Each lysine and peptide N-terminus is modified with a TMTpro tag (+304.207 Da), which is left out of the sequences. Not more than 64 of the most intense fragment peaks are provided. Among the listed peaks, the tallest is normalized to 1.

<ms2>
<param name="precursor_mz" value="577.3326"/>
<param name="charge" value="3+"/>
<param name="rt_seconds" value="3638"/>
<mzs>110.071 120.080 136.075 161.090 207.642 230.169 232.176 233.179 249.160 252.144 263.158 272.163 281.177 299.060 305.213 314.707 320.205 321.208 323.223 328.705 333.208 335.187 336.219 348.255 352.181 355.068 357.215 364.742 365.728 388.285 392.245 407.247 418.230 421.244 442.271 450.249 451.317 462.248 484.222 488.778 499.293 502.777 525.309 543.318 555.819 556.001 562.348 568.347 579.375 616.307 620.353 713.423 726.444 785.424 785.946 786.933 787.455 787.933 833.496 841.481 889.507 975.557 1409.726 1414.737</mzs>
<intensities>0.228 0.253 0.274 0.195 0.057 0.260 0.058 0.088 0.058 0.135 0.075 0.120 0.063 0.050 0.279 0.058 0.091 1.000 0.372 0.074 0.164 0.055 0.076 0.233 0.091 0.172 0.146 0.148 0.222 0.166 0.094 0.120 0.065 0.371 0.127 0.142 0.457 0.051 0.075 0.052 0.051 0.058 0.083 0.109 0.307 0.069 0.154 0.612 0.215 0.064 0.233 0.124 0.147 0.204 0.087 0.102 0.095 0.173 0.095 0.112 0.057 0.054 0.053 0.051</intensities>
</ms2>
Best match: HTLGQYFQK
Reliability: 0.99
Other candidates: none in contention
Precursor error: -2.8 ppm | Explained intensity: 34% | Taxon: Homo sapiens | Cleavage: one end was not made by the enzyme
Annotation: 451.317 -> y1; 421.244 -> b5^2+; 305.213 -> intact tag; 136.075 -> immonium Y; 120.080 -> immonium F; 110.071 -> immonium H; 579.375 -> y2; 562.348 -> y2-NH3; 726.444 -> y3; 357.215 -> b4^2+; 442.271 -> b1; 713.423 -> b4; 272.163 -> b2^2+; 841.481 -> b5; 543.318 -> b2; 525.309 -> b2-H2O; 263.158 -> b2-H2O^2+; 328.705 -> b3^2+; 502.777 -> b6^2+; 889.507 -> y4

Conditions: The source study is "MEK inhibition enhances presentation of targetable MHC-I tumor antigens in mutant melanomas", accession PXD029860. The sample derives from Homo sapiens. Sample conditions: strain: SK-MEL-28; material: melanoma cells. Digestion of the proteins employed trypsin. These are HCD spectra acquired on Orbitrap Exploris 480.